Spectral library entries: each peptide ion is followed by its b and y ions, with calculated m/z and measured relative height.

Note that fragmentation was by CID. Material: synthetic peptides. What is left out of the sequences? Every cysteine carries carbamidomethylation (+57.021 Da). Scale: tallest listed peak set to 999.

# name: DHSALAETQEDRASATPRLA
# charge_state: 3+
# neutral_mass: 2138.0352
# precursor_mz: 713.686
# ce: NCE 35
  253.093 = 120 = b_2
  340.125 = 30 = b_3
  411.162 = 30 = b_4
  456.293 = 30 = y_4
  471.778 = 120 = y_9²⁺
  524.246 = 70 = b_5
  529.291 = 80 = y_10²⁺
  557.341 = 20 = y_5
  593.812 = 30 = y_11²⁺
  595.283 = 40 = b_6
  628.378 = 30 = y_6
  657.842 = 30 = y_12²⁺
  677.305 = 70 = b_12²⁺
  708.365 = 10 = y_13²⁺
  724.326 = 10 = b_7
  756.340 = 10 = b_14²⁺
  772.887 = 170 = y_14²⁺
  786.447 = 20 = y_8
  791.858 = 10 = b_15²⁺
  808.405 = 460 = y_15²⁺
  842.382 = 20 = b_16²⁺
  864.947 = 190 = y_16²⁺
  900.466 = 749 = y_17²⁺
  942.548 = 20 = y_9
  943.982 = 999 = y_18²⁺
//

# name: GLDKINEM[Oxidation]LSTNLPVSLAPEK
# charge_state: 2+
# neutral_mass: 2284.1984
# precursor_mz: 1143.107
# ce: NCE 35
  373.208 = 250 = y_3
  444.245 = 229 = y_4
  527.319 = 146 = b_5
  557.329 = 62 = y_5
  641.362 = 83 = b_6
  644.361 = 208 = y_6
  666.827 = 21 = b_12²⁺
  723.369 = 42 = b_13²⁺
  770.404 = 229 = b_7
  771.895 = 21 = b_14²⁺
  822.929 = 21 = y_15²⁺
  840.483 = 999 = y_8
  864.945 = 42 = b_16²⁺
  879.951 = 21 = y_16²⁺
  917.440 = 62 = b_8
  921.487 = 21 = b_17²⁺
  936.493 = 42 = y_17²⁺
  953.567 = 250 = y_9
  957.006 = 42 = b_18²⁺
  1000.540 = 270 = y_18²⁺
  1030.524 = 229 = b_9
  1058.054 = 146 = y_19²⁺
  1067.609 = 333 = y_10
  1070.054 = 83 = b_20²⁺
  1114.596 = 250 = y_20²⁺
  1117.556 = 146 = b_10
  1168.657 = 250 = y_11
  1218.604 = 83 = b_11
  1255.689 = 541 = y_12
  1332.646 = 104 = b_12
  1368.773 = 166 = y_13
  1445.730 = 603 = b_13
  1515.809 = 333 = y_14
  1641.852 = 229 = b_15
  1644.851 = 104 = y_15
  1728.884 = 62 = b_16
  1758.894 = 375 = y_16
  1841.968 = 208 = b_17
  1871.978 = 125 = y_17
  1913.005 = 624 = b_18
//

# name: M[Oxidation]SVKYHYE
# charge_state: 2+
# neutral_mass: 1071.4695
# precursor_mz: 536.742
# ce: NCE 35
  231.623 = 10 = b_4²⁺
  235.075 = 220 = b_2
  306.127 = 20 = y_4²⁺
  311.124 = 789 = y_2
  334.143 = 210 = b_3
  370.174 = 20 = y_5²⁺
  381.684 = 320 = b_6²⁺
  419.708 = 80 = y_6²⁺
  448.183 = 160 = y_3
  462.238 = 110 = b_4
  463.224 = 999 = y_7²⁺
  611.246 = 260 = y_4
  625.301 = 90 = b_5
  739.341 = 320 = y_5
  762.360 = 989 = b_6
  838.409 = 220 = y_6
  925.441 = 80 = y_7
//

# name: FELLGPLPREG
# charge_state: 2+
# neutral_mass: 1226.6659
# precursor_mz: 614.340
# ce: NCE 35
  277.118 = 190 = b_2
  390.202 = 380 = b_3
  458.236 = 380 = y_4
  476.285 = 166 = y_9²⁺
  503.286 = 238 = b_4
  540.806 = 190 = y_10²⁺
  560.308 = 262 = b_5
  576.824 = 95 = b_10²⁺
  668.373 = 595 = y_6
  725.394 = 999 = y_7
  770.445 = 214 = b_7
  838.478 = 262 = y_8
  951.562 = 143 = y_9
//